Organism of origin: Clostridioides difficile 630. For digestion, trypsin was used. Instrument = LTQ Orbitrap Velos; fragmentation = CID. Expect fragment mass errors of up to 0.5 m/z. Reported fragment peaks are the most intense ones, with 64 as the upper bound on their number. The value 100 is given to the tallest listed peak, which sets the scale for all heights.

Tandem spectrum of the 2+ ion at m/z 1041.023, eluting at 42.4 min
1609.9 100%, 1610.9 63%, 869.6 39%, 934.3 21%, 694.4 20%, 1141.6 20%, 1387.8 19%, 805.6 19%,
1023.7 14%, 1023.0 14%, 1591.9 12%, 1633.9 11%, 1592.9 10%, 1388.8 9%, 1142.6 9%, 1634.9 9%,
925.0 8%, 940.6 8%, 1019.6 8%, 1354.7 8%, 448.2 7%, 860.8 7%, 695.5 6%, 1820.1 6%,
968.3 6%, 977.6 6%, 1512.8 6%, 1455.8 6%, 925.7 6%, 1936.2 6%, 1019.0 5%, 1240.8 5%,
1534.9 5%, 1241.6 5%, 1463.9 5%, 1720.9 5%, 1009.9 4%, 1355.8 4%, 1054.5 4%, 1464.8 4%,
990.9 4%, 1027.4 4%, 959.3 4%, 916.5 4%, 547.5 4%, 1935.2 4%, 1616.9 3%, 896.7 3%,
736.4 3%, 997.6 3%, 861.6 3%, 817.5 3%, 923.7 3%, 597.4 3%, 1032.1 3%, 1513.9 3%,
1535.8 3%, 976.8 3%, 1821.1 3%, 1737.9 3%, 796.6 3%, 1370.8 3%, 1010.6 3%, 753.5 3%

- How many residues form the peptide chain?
  The peptide has 20 residues.

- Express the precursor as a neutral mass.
  Multiplying (m/z − 1.00728) by 2 gives a neutral mass of 2080.031 Da.

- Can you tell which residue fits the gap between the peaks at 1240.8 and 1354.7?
  The gap equals 113.9 and corresponds to asparagine (N), which has a residue mass of 114.0.

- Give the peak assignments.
  448.2 = y4; 547.5 = y5; 694.4 = y6; 896.7 = y8; 997.6 = y9; 1054.5 = y10; 1141.6 = y11; 1240.8 = y12; 1354.7 = y13; 1455.8 = y14; 1512.8 = y15; 1609.9 = y16; 805.6 = y16++; 1737.9 = y17; 869.6 = y17++; 934.3 = y18++; 940.6 = b9; 1387.8 = b14; 1534.9 = b15; 1633.9 = b16; 817.5 = b16++; 1820.1 = b18; 1591.9 = y16-H2O; 925.0 = y18-H2O++; 923.7 = b9-NH3; 1010.6 = b10-NH3; 1370.8 = b14-NH3; 1616.9 = b16-NH3; 1032.1 = parent-H2O++; 695.5 = y6 M+1; 1142.6 = y11 M+1; 1241.6 = y12 M+1; 1355.8 = y13 M+1; 1388.8 = b14 M+1; 1513.9 = y15 M+1; 1535.8 = b15 M+1; 1592.9 = y16-H2O M+1; 1610.9 = y16 M+1; 1634.9 = b16 M+1; 1821.1 = b18 M+1

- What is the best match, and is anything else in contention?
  {"TLEKPGTNVSGTSDFVSVDK": "near certain"}

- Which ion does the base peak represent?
  Peak m/z 1609.9 -> y16: the last 16 residues (PGTNVSGTSDFVSVDK), charge 1+.

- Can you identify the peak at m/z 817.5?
  m/z 817.5 = b16++; the first 16 residues (TLEKPGTNVSGTSDFV), charge 2+.